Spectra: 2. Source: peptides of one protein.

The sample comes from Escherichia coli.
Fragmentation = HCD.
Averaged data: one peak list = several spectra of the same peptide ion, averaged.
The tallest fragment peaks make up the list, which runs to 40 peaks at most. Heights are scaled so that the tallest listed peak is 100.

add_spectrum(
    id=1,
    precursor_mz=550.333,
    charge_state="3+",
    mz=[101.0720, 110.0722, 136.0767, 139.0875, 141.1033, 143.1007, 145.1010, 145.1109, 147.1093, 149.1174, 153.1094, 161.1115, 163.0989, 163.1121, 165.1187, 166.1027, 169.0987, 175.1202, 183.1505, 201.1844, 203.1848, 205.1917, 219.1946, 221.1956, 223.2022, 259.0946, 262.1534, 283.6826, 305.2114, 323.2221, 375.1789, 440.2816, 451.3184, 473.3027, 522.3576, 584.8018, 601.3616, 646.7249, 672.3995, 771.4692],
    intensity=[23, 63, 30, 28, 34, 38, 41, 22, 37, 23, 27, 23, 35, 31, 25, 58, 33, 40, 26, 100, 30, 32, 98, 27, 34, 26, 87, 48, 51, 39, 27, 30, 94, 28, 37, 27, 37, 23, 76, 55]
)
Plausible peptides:
1. [+304.2054]-PAAGAVINEAK[+304.2054] | 0.99
Annotation:
- tag ion, 305.2114
- y1+, 451.3184
- b2+, 473.3027
- y2+, 522.3576
- b4+, 601.3616
- b5+, 672.3995
- b6+, 771.4692

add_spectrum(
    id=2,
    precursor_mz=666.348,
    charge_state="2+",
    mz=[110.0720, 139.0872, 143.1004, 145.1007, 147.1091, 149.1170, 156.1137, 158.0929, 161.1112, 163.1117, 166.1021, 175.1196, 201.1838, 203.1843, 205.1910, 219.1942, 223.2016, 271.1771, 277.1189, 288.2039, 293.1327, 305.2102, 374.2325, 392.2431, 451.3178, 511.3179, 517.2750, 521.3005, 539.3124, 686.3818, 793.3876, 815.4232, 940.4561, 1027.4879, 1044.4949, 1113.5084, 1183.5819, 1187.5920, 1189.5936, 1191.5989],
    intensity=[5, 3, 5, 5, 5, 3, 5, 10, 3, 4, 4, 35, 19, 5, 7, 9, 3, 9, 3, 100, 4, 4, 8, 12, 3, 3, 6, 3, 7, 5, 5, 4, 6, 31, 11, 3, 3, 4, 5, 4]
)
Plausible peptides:
1. [+304.2054]-SFFENDLR | 0.99
Annotation:
- y1-NH3+, 158.0929
- y1+, 175.1196
- y2-NH3+, 271.1771
- int(FE), 277.1189
- y2+, 288.2039
- tag ion, 305.2102
- b1+, 392.2431
- a2+, 511.3179
- y4+, 517.2750
- b2-H2O+, 521.3005
- b2+, 539.3124
- b3+, 686.3818
- y6+, 793.3876
- b4+, 815.4232
- y7+, 940.4561
- b6+, 1044.4949

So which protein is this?
Phenylalanine--tRNA ligase alpha subunit (pheS, P08312).

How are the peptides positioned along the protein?
PAAGAVINEAK (54-64), SFFENDLR (314-321).

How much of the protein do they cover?
Of the 327 residues in the protein, the peptides cover 19, or 6%.